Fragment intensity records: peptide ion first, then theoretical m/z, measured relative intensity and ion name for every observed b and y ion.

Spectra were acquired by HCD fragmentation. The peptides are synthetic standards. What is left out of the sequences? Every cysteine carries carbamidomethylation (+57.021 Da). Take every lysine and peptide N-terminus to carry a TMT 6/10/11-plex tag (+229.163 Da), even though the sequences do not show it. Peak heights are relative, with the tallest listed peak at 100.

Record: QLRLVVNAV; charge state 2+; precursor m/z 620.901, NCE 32
526.843 : 100% = b7^2; 562.361 : 95% = b8^2; 469.821 : 23% = b6^2; 420.287 : 21% = b5^2; 189.123 : 16% = y2; 938.635 : 16% = b6; 358.229 : 11% = b1; 883.572 : 9% = y8
839.566 : 8% = b5; 1052.678 : 8% = b7; 303.166 : 7% = y3; 370.753 : 7% = b4^2; 627.414 : 6% = b3; 118.086 : 5% = y1; 471.313 : 4% = b2; 770.488 : 4% = y7

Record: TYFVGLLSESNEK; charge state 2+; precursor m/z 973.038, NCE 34
641.350 : 100% = b3; 494.281 : 78% = b2; 376.276 : 77% = y1; 331.218 : 76% = b1; 740.418 : 59% = b4; 922.468 : 47% = y6; 706.393 : 40% = y4; 797.440 : 39% = b5
1205.657 : 38% = y9; 910.524 : 37% = b6; 1035.552 : 29% = y7; 505.318 : 23% = y2; 619.361 : 20% = y3; 1023.608 : 20% = b7; 835.436 : 16% = y5; 1304.726 : 13% = y10
1110.640 : 7% = b8; 1148.636 : 7% = y8; 1239.682 : 5% = b9; 1451.794 : 5% = y11; 1326.714 : 2% = b10; 1440.757 : 2% = b11; 1614.858 : 2% = y12; 603.332 : 1% = y9^2

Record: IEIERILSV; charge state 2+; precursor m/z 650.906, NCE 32
435.766 : 100% = b5^2; 548.850 : 86% = b7^2; 343.254 : 79% = b1; 592.366 : 79% = b8^2; 472.297 : 58% = b2; 205.118 : 57% = y2; 958.557 : 55% = y8; 587.388 : 48% = y5
714.424 : 43% = b4; 585.381 : 40% = b3; 829.514 : 35% = y7; 492.308 : 27% = b6^2; 318.202 : 11% = y3; 716.430 : 11% = y6; 118.086 : 5% = y1; 870.525 : 4% = b5
1096.693 : 3% = b7

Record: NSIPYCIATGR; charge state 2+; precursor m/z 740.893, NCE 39
431.245 : 100% = b2; 544.329 : 78% = b3; 937.456 : 63% = y8; 344.213 : 41% = b1; 175.119 : 27% = y1; 804.445 : 17% = b5; 964.476 : 14% = b6; 404.225 : 10% = y4
517.309 : 9% = y5; 1137.572 : 9% = y10; 232.140 : 8% = y2; 1050.540 : 8% = y9; 333.188 : 7% = y3; 677.340 : 6% = y6; 840.403 : 6% = y7; 641.382 : 4% = b4
1306.666 : 4% = b10; 1077.560 : 3% = b7; 1148.597 : 2% = b8

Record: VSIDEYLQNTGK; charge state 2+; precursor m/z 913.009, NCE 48
329.239 : 100% = b1; 644.382 : 97% = b4; 416.271 : 91% = b2; 773.424 : 49% = b5; 433.297 : 31% = y2; 376.276 : 22% = y1; 534.345 : 18% = y3; 529.355 : 15% = b3
936.488 : 13% = b6; 648.388 : 12% = y4; 776.446 : 4% = y5; 889.530 : 3% = y6; 1049.572 : 3% = b7; 1177.630 : 1% = b8

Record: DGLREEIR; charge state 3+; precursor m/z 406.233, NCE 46
175.119 : 100% = y1; 402.219 : 87% = b2; 345.197 : 76% = b1; 288.203 : 71% = y2; 336.206 : 22% = b4^2; 546.288 : 22% = y4; 515.303 : 18% = b3; 417.246 : 16% = y3
436.751 : 11% = y7^2; 400.727 : 6% = b5^2; 465.248 : 5% = b6^2; 351.698 : 2% = y5^2

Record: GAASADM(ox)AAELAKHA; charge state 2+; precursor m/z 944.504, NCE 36
702.362 : 100% = b6; 429.266 : 54% = b3; 584.372 : 46% = y3; 655.409 : 38% = y4; 227.114 : 31% = y2; 768.493 : 31% = y5; 831.450 : 31% = b13^2; 358.229 : 23% = b2
587.335 : 23% = b5; 897.536 : 23% = y6; 968.573 : 23% = y7; 899.980 : 15% = b14^2; 1039.610 : 15% = y8; 1120.514 : 15% = b10; 1186.645 : 8% = y9; 1233.598 : 8% = b11

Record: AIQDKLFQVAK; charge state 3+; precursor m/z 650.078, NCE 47
301.207 : 100% = b1; 657.377 : 45% = b4; 447.313 : 43% = y2; 376.276 : 40% = y1; 414.291 : 34% = b2; 507.821 : 17% = b5^2; 546.381 : 17% = y3; 542.350 : 14% = b3
821.508 : 11% = y5; 564.363 : 10% = b6^2; 637.897 : 9% = b7^2; 646.429 : 9% = y7^2; 701.927 : 8% = b8^2; 934.592 : 5% = y6; 1014.635 : 2% = b5; 751.461 : 1% = b9^2
767.971 : 1% = y9^2; 1127.719 : 1% = b6

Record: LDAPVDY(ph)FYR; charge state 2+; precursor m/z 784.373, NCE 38
458.281 : 100% = b2; 175.119 : 48% = y1; 728.280 : 38% = y4; 529.318 : 36% = b3; 840.466 : 31% = b6; 343.254 : 24% = b1; 1110.466 : 24% = y8; 1039.428 : 13% = y7
338.182 : 10% = y2; 725.440 : 10% = b5; 485.251 : 6% = y3; 1083.496 : 6% = b7; 1225.493 : 5% = y9; 626.371 : 4% = b4; 843.307 : 4% = y5; 1393.628 : 4% = b9
1230.565 : 3% = b8; 942.376 : 1% = y6

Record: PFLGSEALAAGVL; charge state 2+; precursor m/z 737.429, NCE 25
931.509 : 100% = b7; 1243.688 : 54% = b11; 1044.593 : 50% = b8; 1115.630 : 33% = b9; 231.170 : 21% = y2; 1186.667 : 21% = b10; 359.229 : 17% = y4; 860.472 : 17% = b6
587.375 : 12% = b3; 288.192 : 8% = y3; 430.266 : 8% = y5; 474.291 : 8% = b2; 644.397 : 8% = b4; 132.102 : 4% = y1

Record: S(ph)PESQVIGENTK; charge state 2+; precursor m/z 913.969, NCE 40
777.430 : 100% = y5; 397.169 : 98% = b1; 376.276 : 79% = y1; 890.514 : 58% = y6; 591.366 : 54% = y3; 477.323 : 48% = y2; 989.583 : 24% = y7; 720.409 : 18% = y4
1430.769 : 17% = y11; 623.264 : 12% = b3; 1204.673 : 10% = y9; 1117.641 : 6% = y8; 937.423 : 5% = b6; 838.355 : 3% = b5

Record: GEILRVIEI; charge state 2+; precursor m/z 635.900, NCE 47
529.318 : 100% = b3; 416.234 : 66% = b2; 399.755 : 41% = b5^2; 642.402 : 37% = b4; 742.482 : 13% = y6; 855.566 : 10% = y7; 132.102 : 8% = y1; 287.192 : 8% = b1
629.398 : 8% = y5; 428.287 : 6% = y7^2; 449.290 : 6% = b6^2; 261.145 : 4% = y2; 570.353 : 3% = b8^2; 984.609 : 3% = y8; 505.832 : 2% = b7^2

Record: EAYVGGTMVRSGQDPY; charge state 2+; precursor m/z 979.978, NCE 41
359.213 : 100% = b1; 430.250 : 80% = b2; 593.313 : 59% = b3; 279.134 : 35% = y2; 692.382 : 22% = b4; 907.472 : 19% = b7; 840.914 : 18% = b14^2; 806.425 : 12% = b6
749.403 : 9% = b5; 1038.513 : 8% = b8; 1137.581 : 4% = b9; 394.161 : 3% = y3; 647.345 : 3% = b10^2; 783.401 : 3% = b13^2; 1267.574 : 3% = y12; 182.081 : 2% = y1
1366.642 : 2% = y13

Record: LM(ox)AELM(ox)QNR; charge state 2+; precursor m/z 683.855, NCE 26
343.254 : 100% = b1; 690.369 : 86% = b4; 677.340 : 71% = y5; 175.119 : 64% = y1; 803.453 : 57% = b5; 1024.455 : 50% = y8; 950.489 : 36% = b6; 490.290 : 29% = b2
877.420 : 29% = y7; 1192.590 : 29% = b8; 1078.547 : 21% = b7; 561.327 : 14% = b3; 806.383 : 14% = y6; 289.162 : 7% = y2; 417.220 : 7% = y3